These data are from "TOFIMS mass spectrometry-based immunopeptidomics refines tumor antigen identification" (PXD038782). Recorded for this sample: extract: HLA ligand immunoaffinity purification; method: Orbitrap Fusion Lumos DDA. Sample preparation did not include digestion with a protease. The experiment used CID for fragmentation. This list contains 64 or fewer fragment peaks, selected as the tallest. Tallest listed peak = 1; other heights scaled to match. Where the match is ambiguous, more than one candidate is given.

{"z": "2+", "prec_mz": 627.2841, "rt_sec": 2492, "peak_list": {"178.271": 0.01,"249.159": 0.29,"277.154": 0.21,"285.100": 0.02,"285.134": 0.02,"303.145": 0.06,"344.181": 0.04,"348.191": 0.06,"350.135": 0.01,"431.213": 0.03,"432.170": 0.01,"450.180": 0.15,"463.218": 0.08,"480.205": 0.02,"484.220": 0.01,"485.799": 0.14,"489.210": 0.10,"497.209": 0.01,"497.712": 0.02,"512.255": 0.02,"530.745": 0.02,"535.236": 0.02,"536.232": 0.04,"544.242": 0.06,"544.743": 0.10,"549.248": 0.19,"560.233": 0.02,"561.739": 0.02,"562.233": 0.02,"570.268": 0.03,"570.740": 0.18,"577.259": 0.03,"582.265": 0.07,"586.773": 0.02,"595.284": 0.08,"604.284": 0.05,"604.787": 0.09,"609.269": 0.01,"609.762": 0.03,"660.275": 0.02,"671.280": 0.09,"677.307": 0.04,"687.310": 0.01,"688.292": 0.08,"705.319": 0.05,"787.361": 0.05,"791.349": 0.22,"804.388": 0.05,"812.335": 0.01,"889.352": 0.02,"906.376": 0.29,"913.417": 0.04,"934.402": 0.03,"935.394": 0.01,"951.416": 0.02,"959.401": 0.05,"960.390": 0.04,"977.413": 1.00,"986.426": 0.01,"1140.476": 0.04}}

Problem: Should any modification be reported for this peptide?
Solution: Yes, it has oxidation on M8.

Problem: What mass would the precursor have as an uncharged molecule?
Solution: 1252.554 Da, which is the difference m/z − 1.00728 multiplied by 2.

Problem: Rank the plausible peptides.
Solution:
  IYADNQVM[+15.9949]HF | 0.99

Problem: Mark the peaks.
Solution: 977.413 is y8; 906.376 is y7; 249.159 is a2; 791.349 is y6; 277.154 is b2; 549.248 is y4; 570.740 is y9 2+; 450.180 is y3; 489.210 is y8 2+; 544.743 is b9 2+; 463.218 is b4; 595.284 is precursor-CH4SO 2+; 688.292 is b6-NH3; 303.145 is y2; 348.191 is b3; 804.388 is b7; 787.361 is b7-NH3; 705.319 is b6; 959.401 is y8-H2O; 677.307 is y5; 960.390 is y8-NH3; 1140.476 is y9; 913.417 is y8-CH4SO; 536.232 is b9-NH3 2+; 934.402 is b8-NH3; 577.259 is b5; 561.739 is y9-H2O 2+; 660.275 is y5-NH3; 951.416 is b8; 889.352 is y7-NH3; 562.233 is y9-NH3 2+; 560.233 is b5-NH3; 480.205 is y8-H2O 2+; 285.134 is y2-H2O; 285.100 is M[+15.9949]H internal; 350.135 is YAD internal; 432.170 is y3-H2O; 687.310 is b6-H2O

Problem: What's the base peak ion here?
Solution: m/z 977.413 is y8: the last 8 residues (ADNQVMHF), charge 1+.